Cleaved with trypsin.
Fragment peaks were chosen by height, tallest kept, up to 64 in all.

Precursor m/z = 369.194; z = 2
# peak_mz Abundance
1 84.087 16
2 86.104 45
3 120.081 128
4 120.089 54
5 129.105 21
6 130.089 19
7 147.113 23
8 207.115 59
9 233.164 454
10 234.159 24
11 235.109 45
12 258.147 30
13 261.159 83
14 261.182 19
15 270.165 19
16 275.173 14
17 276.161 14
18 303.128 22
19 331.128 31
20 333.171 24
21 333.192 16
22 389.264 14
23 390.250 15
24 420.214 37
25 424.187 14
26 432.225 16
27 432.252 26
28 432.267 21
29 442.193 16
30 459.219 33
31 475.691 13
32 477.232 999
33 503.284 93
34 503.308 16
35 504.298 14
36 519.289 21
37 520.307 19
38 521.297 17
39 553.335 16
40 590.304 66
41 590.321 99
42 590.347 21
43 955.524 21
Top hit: FIGSGEK
ID confidence: almost certain
Molecular formula: C33H52N8O11
Theoretical neutral mass: 736.3756 Da
Explained intensity: 72%
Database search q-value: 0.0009
From protein: Signal recognition particle protein (ffh, P56005)
Protein positions: 264-270
Neutral mass: 736.373 Da
Stretches of unproven order: none
Labelled peaks:
ion	m/z
y(5)	477.23
a(2)	233.16
immonium F	120.08
y(6)	590.32
b(2)	261.16
y(4)	420.21
y(5)-H2O	459.22
internal GSGE	331.13
y(2)-H2O	258.15
y(3)	333.17
y(1)	147.11
y(1)-H2O	129.11
y(1)-NH3	130.09
y(2)	276.16